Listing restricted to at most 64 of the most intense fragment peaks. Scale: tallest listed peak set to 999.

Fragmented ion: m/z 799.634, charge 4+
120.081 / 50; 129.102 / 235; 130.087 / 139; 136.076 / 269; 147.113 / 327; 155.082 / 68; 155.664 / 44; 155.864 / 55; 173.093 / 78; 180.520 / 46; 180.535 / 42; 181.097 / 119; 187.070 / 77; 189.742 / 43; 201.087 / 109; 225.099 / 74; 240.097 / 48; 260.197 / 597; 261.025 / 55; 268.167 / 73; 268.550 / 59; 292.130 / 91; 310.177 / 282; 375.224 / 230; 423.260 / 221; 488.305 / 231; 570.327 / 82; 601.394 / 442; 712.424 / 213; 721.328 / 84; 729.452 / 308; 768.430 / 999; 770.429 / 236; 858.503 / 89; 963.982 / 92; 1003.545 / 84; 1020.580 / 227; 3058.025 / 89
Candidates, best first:
  (ac)-EREMAEMRARMQQQLDEYQELLDIK (fairly high, 85%)
PTMs: acetylation on the N-terminus; Theoretical neutral mass: 3194.5159 Da; Backbone bonds with an ion: 5 of 24
Annotated peaks: y1-H2O at 129.102, y1-NH3 at 130.087, imm. Y at 136.076, y1 at 147.113, y2 at 260.197, y3 at 375.224, y4 at 488.305, y5 at 601.394, y6-H2O at 712.424, y8-H2O at 1003.545

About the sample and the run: The sample analysed here came from Homo sapiens. Enzyme used for proteolysis: trypsin. Fragmentation = HCD.